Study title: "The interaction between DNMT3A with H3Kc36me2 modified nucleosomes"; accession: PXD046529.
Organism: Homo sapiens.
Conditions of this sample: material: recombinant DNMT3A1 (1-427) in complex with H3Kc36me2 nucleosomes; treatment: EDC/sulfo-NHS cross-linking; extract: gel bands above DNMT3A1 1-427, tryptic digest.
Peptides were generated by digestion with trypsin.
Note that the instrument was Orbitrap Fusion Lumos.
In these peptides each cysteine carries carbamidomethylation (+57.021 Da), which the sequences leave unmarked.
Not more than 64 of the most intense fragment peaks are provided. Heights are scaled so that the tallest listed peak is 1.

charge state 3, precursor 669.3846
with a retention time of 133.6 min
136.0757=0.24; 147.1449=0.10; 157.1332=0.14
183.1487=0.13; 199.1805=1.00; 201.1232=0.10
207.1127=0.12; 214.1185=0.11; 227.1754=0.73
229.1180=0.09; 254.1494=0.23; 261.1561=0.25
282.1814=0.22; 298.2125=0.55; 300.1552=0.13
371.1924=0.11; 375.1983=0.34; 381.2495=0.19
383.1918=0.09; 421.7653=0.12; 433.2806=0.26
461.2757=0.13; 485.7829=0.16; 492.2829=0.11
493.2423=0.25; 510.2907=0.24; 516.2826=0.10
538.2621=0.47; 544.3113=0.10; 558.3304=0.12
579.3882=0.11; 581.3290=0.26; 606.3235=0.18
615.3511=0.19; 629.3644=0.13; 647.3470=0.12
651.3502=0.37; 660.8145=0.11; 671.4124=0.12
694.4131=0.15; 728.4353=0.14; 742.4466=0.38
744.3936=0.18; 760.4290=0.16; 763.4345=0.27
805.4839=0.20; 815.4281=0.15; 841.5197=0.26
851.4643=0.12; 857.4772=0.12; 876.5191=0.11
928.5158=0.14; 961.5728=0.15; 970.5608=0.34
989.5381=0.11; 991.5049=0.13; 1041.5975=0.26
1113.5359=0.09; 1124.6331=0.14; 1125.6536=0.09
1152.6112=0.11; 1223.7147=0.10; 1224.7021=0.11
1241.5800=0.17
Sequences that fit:
1. LIAYPIAVEALSLIYNKD (0.90)
Chemical formula: C95H152N20O27; Share of listed intensity explained: 44%; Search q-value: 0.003; Protein's organism: Escherichia coli; Precursor neutral mass: 2005.132 Da; Specificity: one end was not made by the enzyme; Order taken from the database: L11-D18
Peak labels:
ion	m/z
b2	227.1754
b3	298.2125
b4	461.2757
b5	558.3304
b6	671.4124
b7	742.4466
b8	841.5197
b9	970.5608
b10	1041.5975
a2	199.1805
a4	433.2806
int. PIA	282.1814
int. AVE	300.1552
int. AVEA	371.1924
int. PIAV	381.2495
int. PIAVE	510.2907
int. PIAVEA	581.3290
Imm-Y	136.0757